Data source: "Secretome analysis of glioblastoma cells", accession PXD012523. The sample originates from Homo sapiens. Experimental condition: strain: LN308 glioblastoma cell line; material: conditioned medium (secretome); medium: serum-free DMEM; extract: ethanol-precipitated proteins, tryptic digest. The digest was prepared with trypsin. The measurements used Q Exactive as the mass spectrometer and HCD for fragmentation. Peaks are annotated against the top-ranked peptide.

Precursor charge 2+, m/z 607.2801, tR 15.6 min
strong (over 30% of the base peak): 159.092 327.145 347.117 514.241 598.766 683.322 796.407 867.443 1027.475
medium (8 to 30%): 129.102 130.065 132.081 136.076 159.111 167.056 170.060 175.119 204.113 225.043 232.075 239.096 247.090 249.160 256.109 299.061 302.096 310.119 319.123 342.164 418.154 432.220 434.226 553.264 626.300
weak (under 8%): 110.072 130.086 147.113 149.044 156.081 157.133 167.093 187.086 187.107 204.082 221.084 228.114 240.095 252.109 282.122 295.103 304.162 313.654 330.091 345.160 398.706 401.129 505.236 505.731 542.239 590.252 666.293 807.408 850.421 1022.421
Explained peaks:
- y1 +R, 175.119
- y2 +E, 304.162
- y3 +Q, 432.220
- y4 +H[Carbamidomethyl], 626.300
- y4²⁺, 313.654
- y5 +G, 683.322
- y5²⁺, 342.164
- y6 +I, 796.407
- y6²⁺, 398.706
- y7 +A, 867.443
- y7²⁺, 434.226
- y8 +C[Carbamidomethyl], 1027.475
- y8²⁺, 514.241
- b2 +WC[Carbamidomethyl], 347.117
- b3 +A, 418.154
- y5-NH3, 666.293
- y7-NH3, 850.421
- y8-H2O²⁺, 505.236
- y8-NH3²⁺, 505.731
- b8-NH3, 1022.421
- a2, 319.123
- precursor-NH3²⁺, 598.766
- internal-C[Carbamidomethyl]A-CO, 204.082
- internal-C[Carbamidomethyl]A, 232.075
- internal-GH[Carbamidomethyl], 252.109
- internal-C[Carbamidomethyl]AI, 345.160
- immonium H, 110.072
- immonium W, 159.092
Candidate peptides:
1. WC[Carbamidomethyl]AIGH[Carbamidomethyl]QER, fairly high, 90%
Modifications: carbamidomethylation on C2 and carbamidomethylation on H6 | Molecular formula: C51H76N18O15S | Monoisotopic mass: 1212.5458 Da | Mass error: -0.1 ppm | From protein: Serotransferrin (TF, Q29443) | Observed mass: 1212.546 Da | Residues whose order the peaks leave open: none